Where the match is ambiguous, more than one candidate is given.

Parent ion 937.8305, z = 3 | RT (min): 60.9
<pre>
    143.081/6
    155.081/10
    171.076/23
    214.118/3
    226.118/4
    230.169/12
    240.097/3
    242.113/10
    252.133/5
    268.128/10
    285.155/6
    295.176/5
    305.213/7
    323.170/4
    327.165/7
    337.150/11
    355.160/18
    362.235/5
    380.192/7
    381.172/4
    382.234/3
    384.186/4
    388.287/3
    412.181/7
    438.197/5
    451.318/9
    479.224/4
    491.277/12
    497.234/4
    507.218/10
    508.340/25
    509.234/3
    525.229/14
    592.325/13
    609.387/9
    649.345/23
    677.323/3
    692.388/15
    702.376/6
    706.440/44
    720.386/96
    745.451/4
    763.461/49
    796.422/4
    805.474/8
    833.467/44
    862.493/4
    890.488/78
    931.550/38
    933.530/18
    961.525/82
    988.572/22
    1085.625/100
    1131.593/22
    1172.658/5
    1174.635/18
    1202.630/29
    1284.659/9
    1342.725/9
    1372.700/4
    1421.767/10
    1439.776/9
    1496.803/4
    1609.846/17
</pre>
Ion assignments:
451.318  y1
508.340  y2
609.387  y3
706.440  y4
763.461  y5
382.234  y5(2+)
931.550  y7
988.572  y8
1085.625  y9
1172.658  y10
1342.725  y12
1439.776  y13
1496.803  y14
1609.846  y15
362.235  b1
491.277  b2
592.325  b3
649.345  b4
720.386  b5
833.467  b6
890.488  b7
961.525  b8
1131.593  b10
1202.630  b11
1372.700  b13
745.451  y5-18
1421.767  y13-18
796.422  y15-18(2+)
702.376  b5-18
692.388  a5
805.474  a6
862.493  a7
933.530  a8
1174.635  a11
143.081  int P[Oxidation]G-28
155.081  int GP
171.076  int P[Oxidation]G
226.118  int GPA
242.113  int GAP[Oxidation]
252.133  int PGP
268.128  int P[Oxidation]GP
323.170  int PGPA
327.165  int AGPT
355.160  int P[Oxidation]GAP[Oxidation]
380.192  int PGPAG
412.181  int P[Oxidation]GAP[Oxidation]G
438.197  int P[Oxidation]GPP[Oxidation]G
509.234  int P[Oxidation]GAP[Oxidation]GP
525.229  int P[Oxidation]GPP[Oxidation]GS
305.213  tag ion
Sequences that fit:
  [TMTpro]-GETGALGAP[Oxidation]GAP[Oxidation]GPP[Oxidation]GSPGPAGPTGK[TMTpro] - 75%
Precursor neutral mass: 2810.470 Da

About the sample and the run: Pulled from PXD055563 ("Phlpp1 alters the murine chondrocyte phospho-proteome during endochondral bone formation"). The material is from Mus musculus. Proteins were digested with trypsin. The experiment used Orbitrap Fusion Lumos as its mass spectrometer.